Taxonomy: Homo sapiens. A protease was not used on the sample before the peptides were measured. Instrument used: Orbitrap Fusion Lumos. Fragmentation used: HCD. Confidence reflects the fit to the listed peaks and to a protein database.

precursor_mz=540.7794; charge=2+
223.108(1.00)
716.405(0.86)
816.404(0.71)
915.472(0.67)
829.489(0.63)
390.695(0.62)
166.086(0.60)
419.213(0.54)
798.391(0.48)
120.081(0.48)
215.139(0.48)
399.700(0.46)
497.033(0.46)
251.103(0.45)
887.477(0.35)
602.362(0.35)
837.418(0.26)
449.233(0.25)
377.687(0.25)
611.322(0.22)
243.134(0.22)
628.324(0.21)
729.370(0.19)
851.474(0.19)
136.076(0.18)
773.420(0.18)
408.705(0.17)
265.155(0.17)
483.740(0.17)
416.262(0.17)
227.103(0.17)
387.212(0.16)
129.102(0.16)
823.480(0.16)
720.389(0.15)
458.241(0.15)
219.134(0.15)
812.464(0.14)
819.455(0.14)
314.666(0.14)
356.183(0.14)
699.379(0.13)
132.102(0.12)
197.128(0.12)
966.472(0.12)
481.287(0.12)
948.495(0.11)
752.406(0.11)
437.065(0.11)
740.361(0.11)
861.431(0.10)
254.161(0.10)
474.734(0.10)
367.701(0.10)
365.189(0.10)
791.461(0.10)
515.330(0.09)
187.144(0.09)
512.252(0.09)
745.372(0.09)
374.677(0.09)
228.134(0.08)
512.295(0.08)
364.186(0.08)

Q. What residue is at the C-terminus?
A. It is phenylalanine (F).

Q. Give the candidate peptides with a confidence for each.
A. RPGLGM[Oxidation]TSVF
Confidence: 0.99
Lower-ranked matches: nothing close

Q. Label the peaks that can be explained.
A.
120.081: imm F
166.086: y1+
228.134: int. GLG
254.161: b2+
265.155: y2+
314.666: b6++
356.183: b7-H2O++
365.189: b7++
399.700: b8-H2O++
408.705: b8++
449.233: b9-H2O++
458.241: b9++
481.287: b5+
628.324: b6+
729.370: b7+
752.406: b8-CH4SO+
798.391: b8-H2O+
816.404: b8+
851.474: b9-CH4SO+
887.477: a9+
915.472: b9+

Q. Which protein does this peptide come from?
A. All-trans-retinol 13,14-reductase (RETSAT, Q6NUM9), residues 382 to 391.

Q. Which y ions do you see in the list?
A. y1 and y2.

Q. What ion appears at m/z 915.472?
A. You are looking at b9+ at m/z 915.472, which corresponds to the first 9 residues (RPGLGMTSV), charge 1+.